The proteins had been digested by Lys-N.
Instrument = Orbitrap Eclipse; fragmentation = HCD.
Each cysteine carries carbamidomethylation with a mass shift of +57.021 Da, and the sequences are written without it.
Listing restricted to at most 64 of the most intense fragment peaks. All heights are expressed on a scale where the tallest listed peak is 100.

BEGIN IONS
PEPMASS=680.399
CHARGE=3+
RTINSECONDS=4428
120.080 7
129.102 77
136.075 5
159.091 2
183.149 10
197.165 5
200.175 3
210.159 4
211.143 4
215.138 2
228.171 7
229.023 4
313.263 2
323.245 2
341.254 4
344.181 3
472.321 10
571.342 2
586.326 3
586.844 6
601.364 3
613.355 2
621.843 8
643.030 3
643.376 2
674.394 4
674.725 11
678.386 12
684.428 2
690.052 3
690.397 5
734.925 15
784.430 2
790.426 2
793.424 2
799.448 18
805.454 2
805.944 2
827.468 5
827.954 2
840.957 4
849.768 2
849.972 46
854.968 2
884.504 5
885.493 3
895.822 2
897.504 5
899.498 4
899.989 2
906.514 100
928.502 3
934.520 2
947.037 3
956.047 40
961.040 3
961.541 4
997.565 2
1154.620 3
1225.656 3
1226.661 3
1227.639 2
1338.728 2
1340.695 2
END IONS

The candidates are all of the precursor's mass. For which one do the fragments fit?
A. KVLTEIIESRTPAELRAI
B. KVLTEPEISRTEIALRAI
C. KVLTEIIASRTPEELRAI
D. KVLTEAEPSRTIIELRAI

Chosen: C (KVLTEIIASRTPEELRAI).

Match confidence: 99%
Peak labels:
* 200.175 = a2
* 210.159 = b2-18
* 211.143 = b2-17
* 215.138 = LT internal
* 228.171 = b2
* 313.263 = a3
* 323.245 = b3-18
* 341.254 = b3
* 344.181 = LTE internal
* 472.321 = y4
* 571.342 = b5
* 586.326 = y10(2+)
* 601.364 = y5
* 621.843 = y11(2+)
* 674.394 = precursor-18(3+)
* 674.725 = precursor-17(3+)
* 678.386 = y12(2+)
* 684.428 = b6
* 734.925 = y13(2+)
* 784.430 = b14(2+)
* 799.448 = y14(2+)
* 827.468 = y7
* 840.957 = y15-18(2+)
* 849.972 = y15(2+)
* 897.504 = y16-18(2+)
* 906.514 = y16(2+)
* 928.502 = y8
* 947.037 = y17-18(2+)
* 956.047 = y17(2+)
* 1154.620 = y10-17
* 1225.656 = y11-17
* 1226.661 = y11-17 iso1
* 1338.728 = y12-17